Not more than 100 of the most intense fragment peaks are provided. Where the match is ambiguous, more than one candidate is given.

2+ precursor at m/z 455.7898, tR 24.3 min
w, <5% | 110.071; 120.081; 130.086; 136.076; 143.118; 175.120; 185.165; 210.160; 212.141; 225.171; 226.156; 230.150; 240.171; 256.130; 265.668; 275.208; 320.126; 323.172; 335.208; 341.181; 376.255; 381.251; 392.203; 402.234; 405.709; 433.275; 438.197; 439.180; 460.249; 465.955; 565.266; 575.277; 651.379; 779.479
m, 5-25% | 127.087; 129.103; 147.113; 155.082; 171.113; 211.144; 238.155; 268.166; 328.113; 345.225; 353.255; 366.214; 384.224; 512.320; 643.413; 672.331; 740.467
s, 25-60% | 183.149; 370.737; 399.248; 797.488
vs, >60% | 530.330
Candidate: IGPLPGTKK
Confidence: firm
Molecular formula: C42H75N11O11
Calculated monoisotopic mass: 909.5648 Da
Mass error: +0.3 ppm
Matched intensity: 80%
Bond coverage: 8 of 8
Protein match: F-box only protein 5 (FBXO5, Q9UKT4)
Location: 431-439
Organism: Homo sapiens
Neutral mass: 909.565 Da
Stretches of unproven order: none
Peak labels:
147.113,y1 +K
275.208,y2 +K
376.255,y3 +T
433.275,y4 +G
530.330,y5 +P
265.668,y5(2+)
643.413,y6 +L
740.467,y7 +P
370.737,y7(2+)
797.488,y8 +G
399.248,y8(2+)
171.113,b2 +IG
268.166,b3 +P
381.251,b4 +L
129.103,y1-18
130.086,y1-17
512.320,y5-18
779.479,y8-18
143.118,a2
240.171,a3
353.255,a4
127.087,internal-GP-28
155.082,internal-GP
183.149,internal-PL-28
211.144,internal-PL
212.141,internal-TK-18
230.150,internal-TK
256.130,internal-PGT
384.224,internal-PGTK

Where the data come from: Source organism: Homo sapiens. The proteins were cleaved with trypsin. Dissociation method: HCD.